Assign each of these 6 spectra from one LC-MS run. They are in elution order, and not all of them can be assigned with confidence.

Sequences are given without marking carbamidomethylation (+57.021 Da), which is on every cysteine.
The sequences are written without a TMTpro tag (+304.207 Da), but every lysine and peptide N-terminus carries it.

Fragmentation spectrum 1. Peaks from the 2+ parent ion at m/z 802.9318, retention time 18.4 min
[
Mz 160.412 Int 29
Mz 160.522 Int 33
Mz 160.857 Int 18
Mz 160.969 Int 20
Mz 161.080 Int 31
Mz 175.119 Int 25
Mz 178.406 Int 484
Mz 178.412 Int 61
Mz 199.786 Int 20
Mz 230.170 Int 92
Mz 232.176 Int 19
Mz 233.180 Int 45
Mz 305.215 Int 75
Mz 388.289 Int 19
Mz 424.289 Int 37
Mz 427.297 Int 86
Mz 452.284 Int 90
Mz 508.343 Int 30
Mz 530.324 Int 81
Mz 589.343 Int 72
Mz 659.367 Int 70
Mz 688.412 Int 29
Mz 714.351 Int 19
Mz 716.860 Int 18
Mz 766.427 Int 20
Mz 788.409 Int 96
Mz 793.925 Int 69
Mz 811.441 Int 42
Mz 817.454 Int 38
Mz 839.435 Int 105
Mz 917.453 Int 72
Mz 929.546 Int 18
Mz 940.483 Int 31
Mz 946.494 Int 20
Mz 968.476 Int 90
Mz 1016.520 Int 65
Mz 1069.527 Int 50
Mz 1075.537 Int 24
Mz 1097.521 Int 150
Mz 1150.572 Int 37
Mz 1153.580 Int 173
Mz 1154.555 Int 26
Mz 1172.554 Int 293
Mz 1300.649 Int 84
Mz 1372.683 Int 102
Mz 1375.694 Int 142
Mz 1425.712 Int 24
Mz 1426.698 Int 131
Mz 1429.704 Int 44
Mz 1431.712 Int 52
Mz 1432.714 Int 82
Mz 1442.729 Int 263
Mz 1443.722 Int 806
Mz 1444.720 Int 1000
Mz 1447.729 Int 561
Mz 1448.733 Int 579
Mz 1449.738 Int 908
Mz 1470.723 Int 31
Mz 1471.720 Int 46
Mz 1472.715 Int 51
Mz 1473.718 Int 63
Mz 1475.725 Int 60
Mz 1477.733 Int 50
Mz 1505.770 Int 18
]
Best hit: FHVEEEGK + a sodium ion in place of a proton (+21.982 Da) (site open)
Posterior probability: 40%
Annotated peaks:
tag ion: 305.215
a1: 424.289
b1: 452.284
y2: 508.343
b2: 589.343
b3: 688.412
y4: 788.409
precursor-H2O++: 793.925
b4: 817.454
y5: 917.453
a5: 940.483
b5: 968.476
y6: 1016.520
a6: 1069.527
b6: 1097.521
y7: 1153.580

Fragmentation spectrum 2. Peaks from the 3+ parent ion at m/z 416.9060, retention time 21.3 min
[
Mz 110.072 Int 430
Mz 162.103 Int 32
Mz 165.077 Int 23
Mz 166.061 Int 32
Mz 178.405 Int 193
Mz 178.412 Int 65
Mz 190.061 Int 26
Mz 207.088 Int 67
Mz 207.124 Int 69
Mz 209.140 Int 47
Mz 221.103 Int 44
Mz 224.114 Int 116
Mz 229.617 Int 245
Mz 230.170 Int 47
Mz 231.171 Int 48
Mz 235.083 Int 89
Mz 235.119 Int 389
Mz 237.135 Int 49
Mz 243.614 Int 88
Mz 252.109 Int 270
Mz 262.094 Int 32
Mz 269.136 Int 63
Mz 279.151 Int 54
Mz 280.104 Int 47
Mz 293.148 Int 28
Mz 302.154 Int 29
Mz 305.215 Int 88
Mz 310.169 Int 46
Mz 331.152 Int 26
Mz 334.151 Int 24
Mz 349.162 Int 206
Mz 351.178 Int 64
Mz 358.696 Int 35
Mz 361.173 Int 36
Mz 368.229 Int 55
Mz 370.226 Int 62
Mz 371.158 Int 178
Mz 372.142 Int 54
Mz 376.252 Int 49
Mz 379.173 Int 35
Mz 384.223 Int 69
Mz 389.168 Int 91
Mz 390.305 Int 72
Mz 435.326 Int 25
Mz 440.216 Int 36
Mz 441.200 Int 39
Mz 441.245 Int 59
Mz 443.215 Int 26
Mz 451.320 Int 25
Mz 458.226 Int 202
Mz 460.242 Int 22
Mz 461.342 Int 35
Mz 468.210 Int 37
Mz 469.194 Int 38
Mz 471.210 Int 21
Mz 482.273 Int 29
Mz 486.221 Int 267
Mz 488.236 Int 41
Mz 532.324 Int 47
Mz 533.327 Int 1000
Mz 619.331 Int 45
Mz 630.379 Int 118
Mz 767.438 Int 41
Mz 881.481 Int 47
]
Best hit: LDPHNHVL
Posterior probability: 95%
Annotated peaks:
imm(H): 110.072
y2: 231.171
tag ion: 305.215
y5++: 310.169
internal-PHN: 349.162
internal-NHV: 351.178
y6++: 358.696
y3: 368.229
b4++: 384.223
internal-HNH: 389.168
a1: 390.305
b5++: 441.245
y4: 482.273
internal-PHNH: 486.221
internal-HNHV: 488.236
b2: 533.327
y5: 619.331
b3: 630.379
b4: 767.438
b5: 881.481

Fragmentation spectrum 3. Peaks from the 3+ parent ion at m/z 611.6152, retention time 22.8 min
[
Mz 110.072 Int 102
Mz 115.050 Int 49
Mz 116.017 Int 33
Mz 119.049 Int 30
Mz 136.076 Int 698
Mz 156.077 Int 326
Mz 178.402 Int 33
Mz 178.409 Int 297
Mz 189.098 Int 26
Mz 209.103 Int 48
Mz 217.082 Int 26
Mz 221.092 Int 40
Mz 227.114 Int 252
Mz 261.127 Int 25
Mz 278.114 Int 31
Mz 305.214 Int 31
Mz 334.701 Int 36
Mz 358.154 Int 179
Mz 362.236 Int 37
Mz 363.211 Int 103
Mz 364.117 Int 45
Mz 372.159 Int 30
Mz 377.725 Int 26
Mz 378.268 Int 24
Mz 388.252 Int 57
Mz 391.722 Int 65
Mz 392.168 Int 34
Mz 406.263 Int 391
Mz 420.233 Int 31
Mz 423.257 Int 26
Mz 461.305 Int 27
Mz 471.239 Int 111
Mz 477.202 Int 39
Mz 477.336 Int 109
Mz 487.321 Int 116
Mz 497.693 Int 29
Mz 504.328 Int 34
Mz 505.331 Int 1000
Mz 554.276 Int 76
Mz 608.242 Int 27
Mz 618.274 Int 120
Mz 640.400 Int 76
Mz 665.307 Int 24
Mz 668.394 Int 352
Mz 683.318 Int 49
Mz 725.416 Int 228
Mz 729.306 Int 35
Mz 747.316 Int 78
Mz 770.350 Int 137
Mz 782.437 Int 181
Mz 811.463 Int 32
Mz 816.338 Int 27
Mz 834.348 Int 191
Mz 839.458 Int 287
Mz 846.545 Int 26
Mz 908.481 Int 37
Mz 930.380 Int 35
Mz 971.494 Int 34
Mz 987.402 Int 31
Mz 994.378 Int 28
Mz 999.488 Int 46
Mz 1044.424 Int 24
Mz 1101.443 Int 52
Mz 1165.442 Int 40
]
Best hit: TVYGGGCSEM[Oxidation]LMAH
Posterior probability: 99%
Annotated peaks:
imm(H): 110.072
internal-GG: 115.050
imm(Y): 136.076
y1: 156.077
y2-H2O: 209.103
internal-SE: 217.082
internal-YG: 221.092
y2: 227.114
internal-M[Oxidation]L: 261.127
internal-YGG: 278.114
tag ion: 305.214
y3: 358.154
internal-SEM[Oxidation]: 364.117
a1: 378.268
internal-M[Oxidation]LM: 392.168
b1: 406.263
y4: 471.239
internal-SEM[Oxidation]L: 477.202
a2: 477.336
b2-H2O: 487.321
y8++: 497.693
b2: 505.331
y5-CH4SO: 554.276
y5: 618.274
a3: 640.400
b3: 668.394
y6-CH4SO: 683.318
b4: 725.416
y6-H2O: 729.306
y6: 747.316
y7-CH4SO: 770.350
b5: 782.437
a6: 811.463
y7-H2O: 816.338
y7: 834.348
b6: 839.458
y8-CH4SO: 930.380
a7: 971.494
y9-CH4SO: 987.402
y8: 994.378
b7: 999.488
y10-CH4SO: 1044.424
y11-CH4SO: 1101.443
y11: 1165.442

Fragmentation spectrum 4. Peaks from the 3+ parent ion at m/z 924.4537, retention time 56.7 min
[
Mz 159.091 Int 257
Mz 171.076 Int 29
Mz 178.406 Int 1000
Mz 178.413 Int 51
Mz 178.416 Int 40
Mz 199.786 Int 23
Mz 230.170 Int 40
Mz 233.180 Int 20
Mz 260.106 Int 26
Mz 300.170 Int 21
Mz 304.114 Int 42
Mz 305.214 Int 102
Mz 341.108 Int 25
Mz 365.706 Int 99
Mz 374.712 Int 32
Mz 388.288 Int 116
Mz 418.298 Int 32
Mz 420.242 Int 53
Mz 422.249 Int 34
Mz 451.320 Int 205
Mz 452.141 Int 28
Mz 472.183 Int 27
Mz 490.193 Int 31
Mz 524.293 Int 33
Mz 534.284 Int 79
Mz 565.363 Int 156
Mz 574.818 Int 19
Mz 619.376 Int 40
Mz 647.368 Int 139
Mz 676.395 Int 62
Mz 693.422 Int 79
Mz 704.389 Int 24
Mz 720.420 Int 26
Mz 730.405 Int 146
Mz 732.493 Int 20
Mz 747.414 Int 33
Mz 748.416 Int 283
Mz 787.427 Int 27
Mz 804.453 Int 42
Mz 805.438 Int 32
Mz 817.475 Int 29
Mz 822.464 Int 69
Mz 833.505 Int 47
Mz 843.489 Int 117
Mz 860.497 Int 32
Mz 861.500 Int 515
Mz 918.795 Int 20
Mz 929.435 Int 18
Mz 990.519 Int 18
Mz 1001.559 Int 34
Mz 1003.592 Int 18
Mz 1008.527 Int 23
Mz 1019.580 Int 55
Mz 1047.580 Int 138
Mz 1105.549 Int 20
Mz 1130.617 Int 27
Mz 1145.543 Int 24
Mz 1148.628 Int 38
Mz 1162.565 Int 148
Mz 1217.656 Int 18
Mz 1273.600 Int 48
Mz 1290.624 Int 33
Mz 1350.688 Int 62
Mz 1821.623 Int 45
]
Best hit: DNLTLWTSDMQGD[Dehydrated]GEEQNK
Posterior probability: 75%
Other contenders: DNLTLWTSDMQGDGE[Dehydrated]EQNK [10%]
Annotated peaks (best match):
imm(W): 159.091
internal-MQ: 260.106
internal-LW: 300.170
internal-TSD: 304.114
tag ion: 305.214
internal-GD[Dehydrated]GE: 341.108
b1: 420.242
y1: 451.320
internal-WTSD: 490.193
b2: 534.284
y2: 565.363
a3: 619.376
b3: 647.368
y3-NH3: 676.395
y3: 693.422
a4: 720.420
b4-H2O: 730.405
b4: 748.416
y4-H2O: 804.453
y4-NH3: 805.438
y4: 822.464
a5: 833.505
b5-H2O: 843.489
b5: 861.500
y6-H2O: 990.519
y6: 1008.527
a6: 1019.580
b6: 1047.580
y7: 1105.549
b7-H2O: 1130.617
y8-NH3: 1145.543
b7: 1148.628
y8: 1162.565
b8-H2O: 1217.656
y9-NH3: 1273.600
y9: 1290.624
b9: 1350.688

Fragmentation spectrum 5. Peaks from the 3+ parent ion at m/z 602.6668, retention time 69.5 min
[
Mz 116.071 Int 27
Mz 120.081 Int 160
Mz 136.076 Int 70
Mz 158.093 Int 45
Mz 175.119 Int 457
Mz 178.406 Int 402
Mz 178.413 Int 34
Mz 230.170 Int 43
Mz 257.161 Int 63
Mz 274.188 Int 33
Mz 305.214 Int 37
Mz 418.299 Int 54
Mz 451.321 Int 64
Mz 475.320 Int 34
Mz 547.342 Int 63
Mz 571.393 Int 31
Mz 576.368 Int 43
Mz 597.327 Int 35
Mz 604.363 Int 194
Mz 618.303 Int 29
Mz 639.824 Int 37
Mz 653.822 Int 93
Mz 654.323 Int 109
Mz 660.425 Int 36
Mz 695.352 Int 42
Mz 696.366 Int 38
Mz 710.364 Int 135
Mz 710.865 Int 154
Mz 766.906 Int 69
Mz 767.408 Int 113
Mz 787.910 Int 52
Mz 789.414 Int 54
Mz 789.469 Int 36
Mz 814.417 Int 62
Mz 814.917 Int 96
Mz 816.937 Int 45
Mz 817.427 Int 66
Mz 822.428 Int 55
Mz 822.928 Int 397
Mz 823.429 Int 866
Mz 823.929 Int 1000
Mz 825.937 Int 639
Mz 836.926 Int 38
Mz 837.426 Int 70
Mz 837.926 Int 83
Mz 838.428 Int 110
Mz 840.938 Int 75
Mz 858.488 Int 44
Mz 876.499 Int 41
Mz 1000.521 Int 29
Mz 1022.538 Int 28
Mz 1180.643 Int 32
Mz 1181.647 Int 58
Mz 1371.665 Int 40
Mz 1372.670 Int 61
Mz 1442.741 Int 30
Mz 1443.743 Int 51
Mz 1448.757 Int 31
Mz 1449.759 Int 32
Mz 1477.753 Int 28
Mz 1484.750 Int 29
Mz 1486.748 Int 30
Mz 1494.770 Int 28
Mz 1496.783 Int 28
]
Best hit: LGEYGFQNALIVR plus a sodium ion in place of a proton (+21.982 Da), site not determined
Posterior probability: 75%
Annotated peaks:
imm(F): 120.081
imm(Y): 136.076
y1-NH3: 158.093
y1: 175.119
y2-NH3: 257.161
y2: 274.188
tag ion: 305.214
b1: 418.299
b2: 475.320
y5: 571.393
b4: 789.414
y10: 1180.643
y12-NH3: 1371.665
y12-NH3 isotope: 1372.670

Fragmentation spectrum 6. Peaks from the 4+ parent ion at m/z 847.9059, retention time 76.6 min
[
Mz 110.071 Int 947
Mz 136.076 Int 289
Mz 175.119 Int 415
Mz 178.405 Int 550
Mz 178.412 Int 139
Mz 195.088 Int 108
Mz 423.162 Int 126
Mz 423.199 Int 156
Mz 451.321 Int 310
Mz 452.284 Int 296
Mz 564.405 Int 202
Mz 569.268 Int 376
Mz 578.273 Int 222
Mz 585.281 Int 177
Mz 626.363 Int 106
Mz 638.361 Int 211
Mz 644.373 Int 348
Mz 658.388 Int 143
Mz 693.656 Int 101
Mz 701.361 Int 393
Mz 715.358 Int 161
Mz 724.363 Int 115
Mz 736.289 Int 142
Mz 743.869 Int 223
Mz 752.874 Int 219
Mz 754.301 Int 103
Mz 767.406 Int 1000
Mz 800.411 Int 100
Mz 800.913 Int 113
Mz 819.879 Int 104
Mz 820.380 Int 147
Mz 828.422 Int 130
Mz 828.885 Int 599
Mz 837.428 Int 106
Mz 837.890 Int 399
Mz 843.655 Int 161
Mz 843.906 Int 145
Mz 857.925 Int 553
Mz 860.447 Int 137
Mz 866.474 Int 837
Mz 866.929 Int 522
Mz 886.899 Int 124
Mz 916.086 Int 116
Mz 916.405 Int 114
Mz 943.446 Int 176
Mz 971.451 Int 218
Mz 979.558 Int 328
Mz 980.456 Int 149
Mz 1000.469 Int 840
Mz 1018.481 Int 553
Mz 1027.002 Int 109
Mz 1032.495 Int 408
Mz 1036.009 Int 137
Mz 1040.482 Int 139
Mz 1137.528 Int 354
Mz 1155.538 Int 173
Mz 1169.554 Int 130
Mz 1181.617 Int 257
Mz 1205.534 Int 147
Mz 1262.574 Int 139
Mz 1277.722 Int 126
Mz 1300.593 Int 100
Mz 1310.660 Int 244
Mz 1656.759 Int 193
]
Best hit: no peptide assigned

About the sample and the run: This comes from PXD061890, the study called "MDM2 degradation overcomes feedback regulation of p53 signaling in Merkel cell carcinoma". The sample originates from Homo sapiens. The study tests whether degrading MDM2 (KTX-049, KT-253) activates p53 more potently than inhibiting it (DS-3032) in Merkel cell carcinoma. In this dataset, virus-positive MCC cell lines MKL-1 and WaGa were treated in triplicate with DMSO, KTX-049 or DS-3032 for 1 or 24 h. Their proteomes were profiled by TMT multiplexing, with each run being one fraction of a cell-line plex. The proteins had been digested by trypsin. Recorded with HCD fragmentation (instrument: Orbitrap Fusion Lumos).